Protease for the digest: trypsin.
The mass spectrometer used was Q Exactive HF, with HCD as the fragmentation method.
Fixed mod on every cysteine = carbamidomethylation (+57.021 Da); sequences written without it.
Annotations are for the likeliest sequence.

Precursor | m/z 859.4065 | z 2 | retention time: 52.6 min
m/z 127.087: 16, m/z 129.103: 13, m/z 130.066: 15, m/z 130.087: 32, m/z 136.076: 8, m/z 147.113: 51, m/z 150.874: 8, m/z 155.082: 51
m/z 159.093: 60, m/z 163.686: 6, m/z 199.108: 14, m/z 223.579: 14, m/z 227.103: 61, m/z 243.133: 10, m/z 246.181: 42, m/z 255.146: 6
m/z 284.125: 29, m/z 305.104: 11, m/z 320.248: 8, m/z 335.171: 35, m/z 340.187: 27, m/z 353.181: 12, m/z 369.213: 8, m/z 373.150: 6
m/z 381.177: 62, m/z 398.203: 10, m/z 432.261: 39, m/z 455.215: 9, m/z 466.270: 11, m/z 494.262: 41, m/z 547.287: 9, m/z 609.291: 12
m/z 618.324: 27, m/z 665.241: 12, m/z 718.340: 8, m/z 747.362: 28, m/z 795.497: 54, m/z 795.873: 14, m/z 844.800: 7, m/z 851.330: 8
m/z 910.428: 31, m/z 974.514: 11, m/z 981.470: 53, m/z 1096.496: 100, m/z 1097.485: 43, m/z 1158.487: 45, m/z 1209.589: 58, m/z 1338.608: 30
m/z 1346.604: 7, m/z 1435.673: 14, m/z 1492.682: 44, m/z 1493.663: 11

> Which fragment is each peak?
[(147.113, "y1+ +K"), (246.181, "y2+ +V"), (432.261, "y3+ +W"), (547.287, "y4+ +D"), (618.324, "y5+ +A"), (747.362, "y6+ +E"), (910.428, "y7+ +Y"), (981.470, "y8+ +A"), (1096.496, "y9+ +D"), (1209.589, "y10+ +I"), (1338.608, "y11+ +E"), (1435.673, "y12+ +P"), (718.340, "y12++"), (1492.682, "y13+ +G"), (129.103, "y1-H2O+"), (130.087, "y1-NH3+"), (127.087, "internal PG-CO"), (155.082, "internal PG"), (199.108, "internal PE-CO"), (227.103, "internal PE"), (243.133, "internal EI"), (284.125, "internal GPE"), (340.187, "internal PEI"), (373.150, "internal ADW"), (381.177, "internal PGPE"), (455.215, "internal PEID"), (494.262, "internal PGPEI"), (609.291, "internal PGPEID"), (136.076, "imm. Y"), (159.093, "imm. W")]

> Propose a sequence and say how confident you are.
GAPGPEIDAYEADWVK - 0.99